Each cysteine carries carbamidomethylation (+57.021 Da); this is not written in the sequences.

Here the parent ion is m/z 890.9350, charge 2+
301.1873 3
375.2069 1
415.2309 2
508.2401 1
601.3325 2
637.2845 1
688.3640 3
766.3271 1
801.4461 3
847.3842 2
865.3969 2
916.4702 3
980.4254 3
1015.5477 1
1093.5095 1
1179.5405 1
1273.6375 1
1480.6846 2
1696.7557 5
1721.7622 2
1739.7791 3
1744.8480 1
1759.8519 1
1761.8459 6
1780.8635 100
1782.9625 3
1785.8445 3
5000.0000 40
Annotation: 301.1873 (y3 +PGK) | 415.2309 (y4 +N) | 601.3325 (y6 +SV) | 688.3640 (y7 +S) | 801.4461 (y8 +L) | 916.4702 (y9 +D) | 1015.5477 (y10 +V) | 1273.6375 (y12 +EE) | 508.2401 (b4) | 637.2845 (b5 +E) | 766.3271 (b6 +E) | 865.3969 (b7 +V) | 980.4254 (b8 +D) | 1093.5095 (b9 +L) | 1480.6846 (b13) | 375.2069 (b3-H2O) | 847.3842 (b7-H2O) | 1780.8635 (parent)
Ranking:
  TKYDEEVDLSSVNPGK, 0.99
Modifications: none; Molecular formula: C76H121N19O30; Calculated mass: 1779.8527 Da; Mass error: +1.6 ppm; Neutral mass: 1779.855 Da

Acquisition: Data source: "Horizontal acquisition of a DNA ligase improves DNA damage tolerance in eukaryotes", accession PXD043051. Material from Adineta vaga was analysed. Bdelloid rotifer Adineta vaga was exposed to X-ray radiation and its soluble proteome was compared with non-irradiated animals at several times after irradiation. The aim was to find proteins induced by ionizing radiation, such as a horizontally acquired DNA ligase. Protein cleavage by trypsin. Instrument | timsTOF Pro.